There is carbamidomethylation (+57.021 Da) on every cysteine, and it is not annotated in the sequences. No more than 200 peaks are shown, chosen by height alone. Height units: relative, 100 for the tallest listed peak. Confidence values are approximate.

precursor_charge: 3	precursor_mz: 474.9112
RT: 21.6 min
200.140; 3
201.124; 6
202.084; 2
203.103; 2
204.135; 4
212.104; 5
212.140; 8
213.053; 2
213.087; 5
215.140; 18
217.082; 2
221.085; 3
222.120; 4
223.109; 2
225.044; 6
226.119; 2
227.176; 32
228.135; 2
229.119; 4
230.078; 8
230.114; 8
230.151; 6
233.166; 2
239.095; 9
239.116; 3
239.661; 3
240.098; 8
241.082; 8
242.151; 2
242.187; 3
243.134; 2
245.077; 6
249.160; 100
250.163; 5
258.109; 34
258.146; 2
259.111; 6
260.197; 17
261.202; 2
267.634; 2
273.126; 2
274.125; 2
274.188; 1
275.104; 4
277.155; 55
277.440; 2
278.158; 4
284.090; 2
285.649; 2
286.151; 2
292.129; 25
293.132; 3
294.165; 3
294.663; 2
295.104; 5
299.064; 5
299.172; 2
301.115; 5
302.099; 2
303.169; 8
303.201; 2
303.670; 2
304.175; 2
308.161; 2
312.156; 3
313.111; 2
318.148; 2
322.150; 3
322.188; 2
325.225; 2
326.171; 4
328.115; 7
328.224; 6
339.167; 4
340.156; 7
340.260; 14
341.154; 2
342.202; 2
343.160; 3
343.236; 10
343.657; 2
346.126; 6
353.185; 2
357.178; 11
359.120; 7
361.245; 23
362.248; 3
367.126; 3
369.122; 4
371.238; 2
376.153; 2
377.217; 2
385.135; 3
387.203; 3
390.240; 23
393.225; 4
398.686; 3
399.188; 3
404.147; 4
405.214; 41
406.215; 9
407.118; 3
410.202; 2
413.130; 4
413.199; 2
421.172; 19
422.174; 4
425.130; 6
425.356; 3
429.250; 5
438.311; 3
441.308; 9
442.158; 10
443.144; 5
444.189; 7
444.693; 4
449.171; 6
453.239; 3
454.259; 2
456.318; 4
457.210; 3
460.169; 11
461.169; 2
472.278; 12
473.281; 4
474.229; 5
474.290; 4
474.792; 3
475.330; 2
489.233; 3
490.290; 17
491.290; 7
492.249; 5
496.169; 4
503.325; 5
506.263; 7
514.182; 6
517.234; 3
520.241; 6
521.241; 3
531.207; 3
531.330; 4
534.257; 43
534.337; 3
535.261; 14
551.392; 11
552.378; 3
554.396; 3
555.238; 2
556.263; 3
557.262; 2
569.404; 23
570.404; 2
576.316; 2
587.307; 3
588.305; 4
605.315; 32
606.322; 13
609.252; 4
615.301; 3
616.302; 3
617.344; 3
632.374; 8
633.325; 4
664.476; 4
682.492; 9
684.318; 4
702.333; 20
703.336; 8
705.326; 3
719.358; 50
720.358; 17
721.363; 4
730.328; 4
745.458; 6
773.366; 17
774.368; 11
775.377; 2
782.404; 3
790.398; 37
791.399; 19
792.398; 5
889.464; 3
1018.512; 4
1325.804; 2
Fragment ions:
y2 260.20
y3 361.25
y4 490.29
y5 605.32
y6 719.36
y7 790.40
y8 889.46
y9 1018.51
b2 277.16
b3 405.21
b4 534.26
b5 633.33
y2-H2O 242.19
y3-H2O 343.24
y4-H2O 472.28
y5-H2O 587.31
y6-NH3 702.33
y7-NH3 773.37
b3-H2O 387.20
b4-NH3 517.23
a2 249.16
a3 377.22
a4 506.26
internal EV-CO 201.12
internal ND-CO 202.08
internal TL 215.14
internal DE-CO 217.08
internal EV 229.12
internal ND 230.08
internal QE-CO 230.11
internal QE-H2O 240.10
internal DE 245.08
internal QE 258.11
internal YQ 292.13
internal AND 301.12
internal DET-H2O 328.12
internal QEV-H2O 339.17
internal DET 346.13
internal QEV 357.18
internal NDE 359.12
internal YQE 421.17
internal NDET 460.17
internal YQEV 520.24
a2 iso1 250.16
internal QE iso1 259.11
y2 iso1 261.20
b2 iso1 278.16
internal YQ iso1 293.13
y3 iso1 362.25
b3 iso1 406.22
internal YQE iso1 422.17
internal NDET iso1 461.17
y4-H2O iso1 473.28
y4 iso1 491.29
internal YQEV iso1 521.24
b4 iso1 535.26
y5 iso1 606.32
y6-NH3 iso1 703.34
y6 iso1 720.36
y6 iso2 721.36
y7-NH3 iso1 774.37
y7-NH3 iso2 775.38
y7 iso1 791.40
y7 iso2 792.40
Sequences that fit:
* IYQEVANDETLK (secure, 99%)
Theoretical neutral mass: 1421.7038 Da; Mass error: +5.6 ppm; Share of listed intensity explained: 62%; Backbone bonds with an ion: 9 of 11; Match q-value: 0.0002; Residues the ladder does not order: I1-Y2, L11-K12

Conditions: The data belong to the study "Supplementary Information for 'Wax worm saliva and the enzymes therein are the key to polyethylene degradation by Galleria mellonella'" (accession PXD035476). In terms of species, the sample is from Galleria mellonella. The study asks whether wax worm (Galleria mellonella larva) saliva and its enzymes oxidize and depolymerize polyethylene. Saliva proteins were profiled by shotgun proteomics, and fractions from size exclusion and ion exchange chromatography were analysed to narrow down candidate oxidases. Conditions of this sample: material: saliva; time: larva; medium: beeswax. Protein digestion was performed with trypsin. Acquisition was done on Q Exactive HF.